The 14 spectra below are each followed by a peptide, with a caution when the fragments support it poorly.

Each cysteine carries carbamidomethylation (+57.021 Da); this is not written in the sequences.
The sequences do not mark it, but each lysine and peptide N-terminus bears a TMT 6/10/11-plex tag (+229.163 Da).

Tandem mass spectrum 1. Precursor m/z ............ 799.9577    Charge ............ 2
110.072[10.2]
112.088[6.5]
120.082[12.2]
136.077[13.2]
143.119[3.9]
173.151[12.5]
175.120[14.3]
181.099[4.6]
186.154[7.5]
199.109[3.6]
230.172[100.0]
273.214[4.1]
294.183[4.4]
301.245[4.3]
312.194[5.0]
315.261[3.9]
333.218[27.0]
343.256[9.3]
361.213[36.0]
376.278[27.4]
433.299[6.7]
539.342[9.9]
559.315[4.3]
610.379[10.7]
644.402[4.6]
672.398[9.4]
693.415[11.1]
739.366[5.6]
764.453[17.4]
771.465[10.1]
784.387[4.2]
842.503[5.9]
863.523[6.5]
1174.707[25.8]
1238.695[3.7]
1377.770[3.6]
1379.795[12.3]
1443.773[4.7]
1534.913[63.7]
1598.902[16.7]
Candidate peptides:
1. MPTLVAM(ox)AYK: 99%
Labelled peaks: 230.172 is whole tag | 361.213 is b1 | 376.278 is y1 | 333.218 is a1 | 1174.707 is y9-CH4SO | 764.453 is y5-CH4SO | 1598.902 is prec | 136.077 is immonium Y | 693.415 is y4-CH4SO | 610.379 is y3 | 771.465 is b5 | 539.342 is y2 | 672.398 is b4 | 863.523 is y6-CH4SO | 842.503 is b6 | 312.194 is int(PTL) | 644.402 is a4 | 294.183 is int(PTL-H2O) | 559.315 is b3 | 1238.695 is y9

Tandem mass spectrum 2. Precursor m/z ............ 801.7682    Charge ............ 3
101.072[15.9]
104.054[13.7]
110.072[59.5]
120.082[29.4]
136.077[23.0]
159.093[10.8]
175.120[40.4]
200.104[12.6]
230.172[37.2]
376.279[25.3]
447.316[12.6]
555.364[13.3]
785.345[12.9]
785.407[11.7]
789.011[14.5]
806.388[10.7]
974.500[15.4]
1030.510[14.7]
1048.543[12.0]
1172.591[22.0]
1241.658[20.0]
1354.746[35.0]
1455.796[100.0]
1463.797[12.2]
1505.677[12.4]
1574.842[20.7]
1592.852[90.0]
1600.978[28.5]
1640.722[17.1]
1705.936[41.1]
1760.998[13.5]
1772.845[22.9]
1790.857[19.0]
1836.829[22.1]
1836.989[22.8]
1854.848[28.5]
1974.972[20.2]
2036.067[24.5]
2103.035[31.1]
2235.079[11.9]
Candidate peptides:
1. GLGFACADALAAEGVDVVIVAR: 60%
2. another sequence or form: 40%
Labelled peaks: 175.120 is y1 | 230.172 is whole tag | 120.082 is immonium F

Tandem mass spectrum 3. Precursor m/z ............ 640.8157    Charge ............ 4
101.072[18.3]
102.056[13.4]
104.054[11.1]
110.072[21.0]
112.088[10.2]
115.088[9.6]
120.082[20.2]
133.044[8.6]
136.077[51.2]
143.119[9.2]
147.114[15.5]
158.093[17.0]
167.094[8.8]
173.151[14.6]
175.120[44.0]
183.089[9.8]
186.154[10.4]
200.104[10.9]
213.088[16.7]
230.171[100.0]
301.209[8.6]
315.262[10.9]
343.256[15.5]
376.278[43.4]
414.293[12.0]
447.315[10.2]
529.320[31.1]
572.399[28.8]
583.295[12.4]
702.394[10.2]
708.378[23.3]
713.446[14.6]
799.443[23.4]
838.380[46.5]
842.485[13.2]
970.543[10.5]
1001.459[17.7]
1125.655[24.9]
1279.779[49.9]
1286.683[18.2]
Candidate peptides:
1. LADDCQSAAMQAGAAAPTQAGGLR: 90%
Labelled peaks: 230.171 is whole tag | 175.120 is y1 | 529.320 is b3 | 799.443 is y8 | 101.072 is immonium Q | 1001.459 is b7-H2O | 158.093 is y1-NH3 | 343.256 is b1 | 414.293 is b2 | 104.054 is immonium M | 200.104 is int(AGA) | 315.262 is a1 | 112.088 is immonium R-NH3 | 702.394 is y7 | 133.044 is immonium C(cam)

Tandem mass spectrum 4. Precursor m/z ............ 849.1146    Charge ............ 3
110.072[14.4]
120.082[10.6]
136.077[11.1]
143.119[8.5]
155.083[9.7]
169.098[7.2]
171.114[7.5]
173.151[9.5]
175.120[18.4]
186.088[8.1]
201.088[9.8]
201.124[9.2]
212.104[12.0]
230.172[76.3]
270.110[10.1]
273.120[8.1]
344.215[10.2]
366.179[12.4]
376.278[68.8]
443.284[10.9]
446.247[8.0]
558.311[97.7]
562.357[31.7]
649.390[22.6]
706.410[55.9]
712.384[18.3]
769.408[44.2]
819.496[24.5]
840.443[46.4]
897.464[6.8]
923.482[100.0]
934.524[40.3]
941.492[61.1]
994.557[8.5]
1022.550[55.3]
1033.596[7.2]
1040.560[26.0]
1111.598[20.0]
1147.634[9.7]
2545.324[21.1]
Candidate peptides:
1. NVDPGGATVAESANVDLGSWK: 99%
Labelled peaks: 923.482 is b8-H2O | 558.311 is b3 | 230.172 is whole tag | 376.278 is y1 | 941.492 is b8 | 706.410 is y4 | 1022.550 is b9-H2O | 840.443 is b7 | 769.408 is b6 | 934.524 is y6 | 562.357 is y2 | 1040.560 is b9 | 819.496 is y5 | 649.390 is y3 | 2545.324 is prec | 1111.598 is b10 | 712.384 is b5 | 212.104 is int(PGG) | 443.284 is b2 | 344.215 is b1 | 270.110 is int(DPG) | 201.088 is int(AE) | 1147.634 is y8 | 155.083 is int(PG) | 201.124 is int(TV) | 143.119 is int(VA-CO) | 186.088 is int(AN) | 273.120 is int(SAN) | 171.114 is int(VA) | 1033.596 is y7

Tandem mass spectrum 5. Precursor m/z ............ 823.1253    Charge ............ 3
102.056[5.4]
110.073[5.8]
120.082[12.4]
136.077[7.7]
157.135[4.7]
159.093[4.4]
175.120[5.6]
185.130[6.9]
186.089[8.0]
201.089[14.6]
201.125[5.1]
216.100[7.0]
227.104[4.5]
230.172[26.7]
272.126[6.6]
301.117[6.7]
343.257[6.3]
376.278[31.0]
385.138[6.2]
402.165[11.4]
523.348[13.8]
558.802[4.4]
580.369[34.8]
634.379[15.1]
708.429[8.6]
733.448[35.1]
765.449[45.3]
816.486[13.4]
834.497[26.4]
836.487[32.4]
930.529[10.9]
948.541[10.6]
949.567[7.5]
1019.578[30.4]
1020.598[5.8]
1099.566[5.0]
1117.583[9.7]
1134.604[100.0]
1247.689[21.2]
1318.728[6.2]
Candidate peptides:
1. LFGSVTNADIAEALAGQGFK: 99%
Labelled peaks: 1134.604 is b9 | 765.449 is y5 | 733.448 is b5 | 580.369 is y3 | 836.487 is y6 | 376.278 is y1 | 1019.578 is b8 | 230.172 is whole tag | 834.497 is b6 | 1247.689 is b10 | 634.379 is b4 | 201.089 is int(AE) | 523.348 is y2 | 816.486 is b6-H2O | 120.082 is immonium F | 402.165 is int(TNAD) | 930.529 is b7-H2O | 948.541 is b7 | 1117.583 is b9-NH3 | 708.429 is y4 | 186.089 is int(NA) | 949.567 is y7 | 216.100 is int(TN) | 185.130 is int(IA) | 301.117 is int(NAD) | 272.126 is int(AEA) | 343.257 is b1 | 1318.728 is b11 | 102.056 is immonium E | 201.125 is int(VT) | 157.135 is int(IA-CO)

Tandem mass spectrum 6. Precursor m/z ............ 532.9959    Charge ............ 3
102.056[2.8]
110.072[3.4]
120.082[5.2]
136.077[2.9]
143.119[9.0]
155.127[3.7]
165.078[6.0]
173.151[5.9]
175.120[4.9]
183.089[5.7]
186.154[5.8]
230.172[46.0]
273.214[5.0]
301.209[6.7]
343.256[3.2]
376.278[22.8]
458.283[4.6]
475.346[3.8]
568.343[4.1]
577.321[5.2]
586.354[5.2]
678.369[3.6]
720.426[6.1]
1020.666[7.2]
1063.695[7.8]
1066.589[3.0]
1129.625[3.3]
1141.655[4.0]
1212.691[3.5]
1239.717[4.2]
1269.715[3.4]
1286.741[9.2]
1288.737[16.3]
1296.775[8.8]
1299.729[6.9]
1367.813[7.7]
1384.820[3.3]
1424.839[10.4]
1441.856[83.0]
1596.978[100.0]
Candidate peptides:
1. AFETWKK: 90%
Labelled peaks: 1596.978 is prec | 230.172 is whole tag | 376.278 is y1 | 1296.775 is y6 | 1020.666 is y4 | 301.209 is b1 | 577.321 is b3 | 120.082 is immonium F | 273.214 is a1 | 678.369 is b4 | 102.056 is immonium E

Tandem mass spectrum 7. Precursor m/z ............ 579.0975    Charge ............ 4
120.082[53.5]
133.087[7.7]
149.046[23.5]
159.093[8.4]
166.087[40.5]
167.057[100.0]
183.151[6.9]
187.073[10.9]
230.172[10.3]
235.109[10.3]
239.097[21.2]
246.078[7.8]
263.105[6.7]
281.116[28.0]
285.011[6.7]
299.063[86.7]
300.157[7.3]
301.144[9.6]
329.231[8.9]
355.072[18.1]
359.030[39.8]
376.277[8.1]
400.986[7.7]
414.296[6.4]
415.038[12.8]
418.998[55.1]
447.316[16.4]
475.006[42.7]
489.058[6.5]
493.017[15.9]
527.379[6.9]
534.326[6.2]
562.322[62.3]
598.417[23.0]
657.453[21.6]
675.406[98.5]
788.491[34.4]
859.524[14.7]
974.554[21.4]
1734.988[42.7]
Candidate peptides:
1. ALIAVGQSGWTFPVPLAK: 90%
Labelled peaks: 120.082 is immonium F | 598.417 is b4 | 657.453 is y4 | 447.316 is y2 | 230.172 is whole tag | 329.231 is y4²⁺ | 159.093 is immonium W | 376.277 is y1 | 527.379 is b3 | 414.296 is b2

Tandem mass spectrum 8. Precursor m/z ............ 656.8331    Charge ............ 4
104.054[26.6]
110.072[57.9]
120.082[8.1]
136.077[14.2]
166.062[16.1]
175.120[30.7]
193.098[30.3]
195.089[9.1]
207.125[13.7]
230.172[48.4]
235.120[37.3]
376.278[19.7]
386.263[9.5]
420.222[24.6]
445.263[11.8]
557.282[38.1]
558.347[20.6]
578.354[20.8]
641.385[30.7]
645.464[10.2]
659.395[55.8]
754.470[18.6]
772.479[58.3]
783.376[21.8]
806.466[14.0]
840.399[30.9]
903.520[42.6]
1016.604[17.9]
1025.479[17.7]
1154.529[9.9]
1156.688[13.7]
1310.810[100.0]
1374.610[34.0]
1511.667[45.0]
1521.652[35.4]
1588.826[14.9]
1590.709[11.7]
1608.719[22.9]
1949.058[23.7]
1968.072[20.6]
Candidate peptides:
1. ASGLTLMLPHGYEGQGPEHSSAR: 99%
Labelled peaks: 772.479 is b6 | 110.072 is immonium H | 659.395 is b5 | 230.172 is whole tag | 1511.667 is y14 | 903.520 is b7 | 557.282 is y5 | 235.120 is int(PH) | 1374.610 is y13 | 840.399 is y8 | 175.120 is y1 | 641.385 is b5-H2O | 104.054 is immonium M | 420.222 is y4 | 1608.719 is y15 | 783.376 is y7 | 558.347 is b4 | 754.470 is b6-H2O | 1016.604 is b8 | 1025.479 is y10 | 136.077 is immonium Y | 207.125 is int(PH-CO) | 445.263 is b3 | 1590.709 is y15-H2O | 1154.529 is y11 | 195.089 is int(HG)

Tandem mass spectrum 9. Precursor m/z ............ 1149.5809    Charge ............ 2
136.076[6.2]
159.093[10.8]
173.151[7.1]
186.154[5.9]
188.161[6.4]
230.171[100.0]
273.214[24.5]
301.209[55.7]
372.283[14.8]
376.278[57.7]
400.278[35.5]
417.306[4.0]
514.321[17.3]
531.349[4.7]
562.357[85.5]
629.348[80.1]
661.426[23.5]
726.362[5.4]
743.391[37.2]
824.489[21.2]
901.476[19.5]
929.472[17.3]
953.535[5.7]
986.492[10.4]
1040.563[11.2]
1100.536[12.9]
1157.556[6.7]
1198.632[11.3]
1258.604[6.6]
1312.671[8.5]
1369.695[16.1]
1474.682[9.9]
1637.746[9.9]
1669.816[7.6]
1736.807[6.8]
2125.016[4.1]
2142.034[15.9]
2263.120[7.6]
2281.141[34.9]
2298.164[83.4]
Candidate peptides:
1. AVNDNWGNGTSEYVWK: 99%
Labelled peaks: 230.171 is whole tag | 562.357 is y2 | 2298.164 is prec | 629.348 is b4 | 376.278 is y1 | 301.209 is b1 | 743.391 is b5 | 400.278 is b2 | 273.214 is a1 | 661.426 is y3 | 824.489 is y4 | 901.476 is a6 | 514.321 is b3 | 929.472 is b6 | 1369.695 is y10 | 372.283 is a2 | 1100.536 is b8 | 1198.632 is y8 | 1040.563 is y6 | 159.093 is immonium W | 986.492 is b7 | 1474.682 is b12 | 1637.746 is b13 | 1312.671 is y9 | 1669.816 is y12 | 1736.807 is b14 | 1157.556 is b9 | 1258.604 is b10 | 136.076 is immonium Y | 953.535 is y5 | 726.362 is b5-NH3

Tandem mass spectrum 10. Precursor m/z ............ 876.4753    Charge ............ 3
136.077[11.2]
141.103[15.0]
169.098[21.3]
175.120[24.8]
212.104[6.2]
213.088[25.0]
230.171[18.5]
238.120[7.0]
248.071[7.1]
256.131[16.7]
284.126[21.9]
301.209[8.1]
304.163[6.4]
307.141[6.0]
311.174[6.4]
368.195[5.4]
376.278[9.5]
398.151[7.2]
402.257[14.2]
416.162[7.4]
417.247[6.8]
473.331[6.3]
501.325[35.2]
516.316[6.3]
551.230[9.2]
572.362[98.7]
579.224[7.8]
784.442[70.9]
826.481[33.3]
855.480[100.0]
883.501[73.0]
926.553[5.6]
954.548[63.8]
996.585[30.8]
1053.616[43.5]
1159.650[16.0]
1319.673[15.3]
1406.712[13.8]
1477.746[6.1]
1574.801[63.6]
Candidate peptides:
1. ATVAPDAVVPASCYIGPNVVIER: 99%
Labelled peaks: 855.480 is b7 | 572.362 is b4 | 883.501 is y8 | 784.442 is b6 | 954.548 is b8 | 1574.801 is y14 | 1053.616 is b9 | 501.325 is b3 | 826.481 is y7 | 996.585 is y9 | 213.088 is int(PD) | 175.120 is y1 | 284.126 is int(APD) | 169.098 is int(AP) | 230.171 is whole tag | 256.131 is int(PAS) | 1159.650 is y10 | 1319.673 is y11 | 141.103 is int(AP-CO) | 402.257 is b2 | 1406.712 is y12 | 136.077 is immonium Y | 301.209 is b1 | 579.224 is int(PASCY) | 416.162 is int(PASC) | 248.071 is int(SC) | 238.120 is int(PAS-H2O) | 417.247 is y3 | 311.174 is int(PNV) | 304.163 is y2 | 516.316 is y4 | 473.331 is a3 | 212.104 is int(PN) | 1477.746 is y13 | 926.553 is a8 | 368.195 is int(GPNV)

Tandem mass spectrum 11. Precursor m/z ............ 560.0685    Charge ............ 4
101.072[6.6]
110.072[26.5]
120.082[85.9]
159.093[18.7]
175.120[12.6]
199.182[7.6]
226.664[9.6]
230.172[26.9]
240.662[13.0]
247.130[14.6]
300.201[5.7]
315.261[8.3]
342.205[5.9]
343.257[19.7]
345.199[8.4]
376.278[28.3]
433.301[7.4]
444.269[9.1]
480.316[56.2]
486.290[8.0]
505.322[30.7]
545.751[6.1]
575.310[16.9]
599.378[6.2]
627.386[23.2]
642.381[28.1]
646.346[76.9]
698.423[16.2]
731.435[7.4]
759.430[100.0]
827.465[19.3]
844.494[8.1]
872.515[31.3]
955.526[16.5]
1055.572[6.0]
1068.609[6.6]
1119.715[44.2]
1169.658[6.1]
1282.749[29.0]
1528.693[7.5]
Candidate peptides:
1. IHFAEQLIDLWHEK: 99%
Labelled peaks: 120.082 is immonium F | 480.316 is b2 | 505.322 is y2 | 1282.749 is y8 | 376.278 is y1 | 642.381 is y3 | 230.172 is whole tag | 110.072 is immonium H | 627.386 is b3 | 343.257 is b1 | 827.465 is b5 | 159.093 is immonium W | 955.526 is b6 | 698.423 is b4 | 240.662 is b2²⁺ | 315.261 is a1 | 1068.609 is b7 | 101.072 is immonium Q | 1169.658 is y7 | 342.205 is int(LID)

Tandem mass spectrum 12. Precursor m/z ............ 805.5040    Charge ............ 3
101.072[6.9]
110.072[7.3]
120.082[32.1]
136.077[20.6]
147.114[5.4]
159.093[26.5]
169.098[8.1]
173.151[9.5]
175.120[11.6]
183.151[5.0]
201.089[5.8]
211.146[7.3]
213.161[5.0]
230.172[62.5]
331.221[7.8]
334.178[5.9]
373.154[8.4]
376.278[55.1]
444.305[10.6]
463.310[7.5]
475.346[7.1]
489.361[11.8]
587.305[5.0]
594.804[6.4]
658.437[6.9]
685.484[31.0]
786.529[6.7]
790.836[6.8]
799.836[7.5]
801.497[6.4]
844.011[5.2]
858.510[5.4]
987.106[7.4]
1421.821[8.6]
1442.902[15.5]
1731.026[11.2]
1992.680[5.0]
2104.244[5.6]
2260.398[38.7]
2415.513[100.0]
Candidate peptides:
1. TLLTAEINKWTPVIK: 99%
Labelled peaks: 230.172 is whole tag | 376.278 is y1 | 685.484 is y4 | 159.093 is immonium W | 1442.902 is b9 | 489.361 is y2 | 444.305 is b2 | 331.221 is b1 | 799.836 is prec-NH3³⁺ | 658.437 is b4 | 786.529 is y5 | 858.510 is b6

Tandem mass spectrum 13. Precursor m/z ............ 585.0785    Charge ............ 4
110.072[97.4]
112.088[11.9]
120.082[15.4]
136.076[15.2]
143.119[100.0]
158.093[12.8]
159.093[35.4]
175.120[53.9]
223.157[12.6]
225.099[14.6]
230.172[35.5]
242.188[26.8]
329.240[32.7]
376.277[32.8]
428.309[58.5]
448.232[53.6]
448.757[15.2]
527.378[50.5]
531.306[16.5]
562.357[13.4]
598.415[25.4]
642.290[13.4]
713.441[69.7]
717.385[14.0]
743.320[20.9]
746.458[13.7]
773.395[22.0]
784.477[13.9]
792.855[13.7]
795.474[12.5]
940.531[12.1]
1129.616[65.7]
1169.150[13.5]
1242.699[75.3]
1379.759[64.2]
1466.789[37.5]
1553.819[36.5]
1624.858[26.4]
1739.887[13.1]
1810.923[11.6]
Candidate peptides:
1. VVVADASSHILSRPIDWSR: 99%
Labelled peaks: 110.072 is immonium H | 1242.699 is y10 | 713.441 is b5 | 1129.616 is y9 | 1379.759 is y11 | 428.309 is b2 | 175.120 is y1 | 448.232 is y3 | 527.378 is b3 | 1466.789 is y12 | 1553.819 is y13 | 230.172 is whole tag | 159.093 is immonium W | 329.240 is b1 | 1624.858 is y14 | 598.415 is b4 | 773.395 is y6 | 225.099 is int(SH) | 784.477 is b6 | 1169.150 is prec²⁺ | 1739.887 is y15 | 158.093 is y1-NH3 | 940.531 is b8-H2O | 112.088 is immonium R-NH3 | 1810.923 is y16

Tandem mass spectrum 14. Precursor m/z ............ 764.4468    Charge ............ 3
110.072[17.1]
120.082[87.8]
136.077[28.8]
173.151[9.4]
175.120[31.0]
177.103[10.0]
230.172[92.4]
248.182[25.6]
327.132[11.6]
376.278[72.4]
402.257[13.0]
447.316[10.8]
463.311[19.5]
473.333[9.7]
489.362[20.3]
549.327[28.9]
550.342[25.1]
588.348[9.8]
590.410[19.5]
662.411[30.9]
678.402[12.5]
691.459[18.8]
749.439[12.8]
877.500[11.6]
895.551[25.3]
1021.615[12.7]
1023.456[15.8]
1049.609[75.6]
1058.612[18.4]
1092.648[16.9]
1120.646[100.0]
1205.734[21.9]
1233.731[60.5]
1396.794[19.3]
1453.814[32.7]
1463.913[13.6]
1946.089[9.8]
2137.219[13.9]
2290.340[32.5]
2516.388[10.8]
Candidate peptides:
1. EKGFEALYGFTTLK: 99%
Labelled peaks: 1120.646 is b6 | 230.172 is whole tag | 120.082 is immonium F | 1049.609 is b5 | 376.278 is y1 | 1233.731 is b7 | 1453.814 is b9 | 136.077 is immonium Y | 895.551 is y6 | 1205.734 is a7 | 489.362 is y2 | 590.410 is y3 | 1396.794 is b8 | 691.459 is y4 | 1058.612 is y7 | 1092.648 is a6 | 1021.615 is a5

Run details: The sample originates from Cupriavidus necator H16. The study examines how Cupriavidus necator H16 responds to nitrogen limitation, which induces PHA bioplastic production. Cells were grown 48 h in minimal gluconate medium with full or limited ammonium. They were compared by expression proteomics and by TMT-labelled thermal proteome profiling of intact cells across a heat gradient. Digested with trypsin. Instrument | Q Exactive. The software merged each recognised isotope cluster into one peak at charge 1.